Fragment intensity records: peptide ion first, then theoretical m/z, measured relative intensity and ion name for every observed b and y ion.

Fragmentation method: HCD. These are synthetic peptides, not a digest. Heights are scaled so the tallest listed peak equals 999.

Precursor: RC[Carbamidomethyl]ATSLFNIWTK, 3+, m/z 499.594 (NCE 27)
147.1128 100 y1
245.1156 30 b4^2+
248.1605 200 y2
274.1656 10 y4^2+
317.1390 40 b2
345.1736 20 b6^2+
388.1761 80 b3
404.7213 140 y6^2+
418.7078 30 b7^2+
434.2398 410 y3
461.2633 20 y7^2+
475.7293 20 b8^2+
489.2238 120 b4
547.3239 290 y4
576.2559 999 b5
661.3668 879 y5
689.3399 969 b6
808.4352 739 y6
836.4083 110 b7
921.5193 60 y7
950.4512 90 b8
1008.5513 40 y8
1063.5353 20 b9

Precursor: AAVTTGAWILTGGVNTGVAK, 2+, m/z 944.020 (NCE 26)
143.0815 30 b2
147.1128 40 y1
218.1499 170 y2
242.1499 90 b3
317.2183 30 y3
343.1976 110 b4
374.2398 100 y4
444.2453 30 b5
475.2875 90 y5
501.2667 100 b6
572.3038 250 b7
589.3304 150 y6
658.3721 20 y13^2+
688.3988 60 y7
745.4203 200 y8
758.3832 280 b8
772.9252 20 y16^2+
802.4418 619 y9
823.4490 30 y17^2+
871.4672 220 b9
903.4894 739 y10
984.5513 90 b10
1016.5735 999 y11
1085.5990 50 b11
1129.6576 679 y12
1199.6418 20 b13
1298.7103 40 b14
1315.7368 569 y13
1386.7739 130 y14
1443.7954 270 y15
1544.8431 120 y16
1645.8907 50 y17
1669.8907 20 b18

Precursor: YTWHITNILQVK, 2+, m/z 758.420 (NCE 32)
147.1128 500 y1
246.1812 490 y2
265.1183 170 b2
374.2398 260 y3
458.7192 70 b7^2+
487.3239 210 y4
515.2612 150 b8^2+
533.3244 989 y9^2+
588.2565 509 b4
600.4079 80 y5
626.3641 500 y10^2+
676.8879 140 y11^2+
701.3406 370 b5
714.4509 160 y6
802.3882 60 b6
815.4985 999 y7
916.4312 320 b7
928.5826 959 y8
1029.5153 649 b8
1065.6415 639 y9
1142.5994 360 b9
1251.7208 190 y10
1270.6578 280 b10